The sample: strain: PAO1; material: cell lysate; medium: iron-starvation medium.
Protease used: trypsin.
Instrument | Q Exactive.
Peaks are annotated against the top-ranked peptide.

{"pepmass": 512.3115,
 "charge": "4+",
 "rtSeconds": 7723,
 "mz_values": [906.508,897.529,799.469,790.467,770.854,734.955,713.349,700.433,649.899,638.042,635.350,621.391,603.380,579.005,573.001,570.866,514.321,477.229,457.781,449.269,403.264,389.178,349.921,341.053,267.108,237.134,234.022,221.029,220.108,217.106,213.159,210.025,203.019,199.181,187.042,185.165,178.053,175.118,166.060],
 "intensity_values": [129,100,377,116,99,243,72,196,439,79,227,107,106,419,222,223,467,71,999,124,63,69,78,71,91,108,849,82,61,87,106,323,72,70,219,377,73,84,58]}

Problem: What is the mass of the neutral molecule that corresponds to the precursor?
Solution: It is 2045.217 Da, since (m/z − 1.00728) × 4 gives that value.

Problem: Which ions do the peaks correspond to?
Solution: 175.118 y1 +R, 457.781 y7++, 514.321 y8++ +L, 570.866 y9++ +L, 621.391 y10++ +T, 649.899 y11++ +G, 734.955 y13++ +GL, 799.469 y14++ +E, 579.005 y15+++ +H, 213.159 b2 +VL, 635.350 b6, 906.508 b9 +LGT, 897.529 y7-NH3, 449.269 y7-NH3++, 790.467 y14-H2O++, 185.165 a2, 237.134 VH internal, 267.108 HE internal

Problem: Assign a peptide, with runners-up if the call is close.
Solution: {"VLVHEGLGTLLPYRPLLR": "very high, 99%"}

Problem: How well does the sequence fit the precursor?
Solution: Error in ppm: +0.9 (calculated m/z 512.3110).

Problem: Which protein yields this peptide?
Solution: Pyochelin synthetase PchF (pchF, Q9HWG4), residues 1536 to 1553.

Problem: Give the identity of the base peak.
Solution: The ion y7++ accounts for m/z 457.781: the last 7 residues (PYRPLLR), charge 2+.